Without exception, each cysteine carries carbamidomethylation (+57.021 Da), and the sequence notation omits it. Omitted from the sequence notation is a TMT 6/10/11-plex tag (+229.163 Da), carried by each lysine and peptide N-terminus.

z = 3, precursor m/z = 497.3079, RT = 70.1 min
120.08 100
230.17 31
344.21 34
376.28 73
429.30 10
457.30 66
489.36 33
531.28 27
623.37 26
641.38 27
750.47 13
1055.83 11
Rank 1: NLPSVGGFLK
Assignment confidence: secure, 99%
Other possibilities: -
Monoisotopic mass: 1488.9070 Da
Intensity explained: 92%
Bond coverage: 6 of 9
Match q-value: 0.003
Organism: Danio rerio
Labelled peaks:
120.08 100 F immonium
230.17 31 intact tag
344.21 34 b1
376.28 73 y1
429.30 10 a2
457.30 66 b2
489.36 33 y2
531.28 27 none
623.37 26 b4-H2O
641.38 27 b4
750.47 13 y5
1055.83 11 none

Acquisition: The sample comes from Danio rerio. The sample: material: liver; time: 21 days exposure. The proteins were cleaved with trypsin. Recorded on Q Exactive.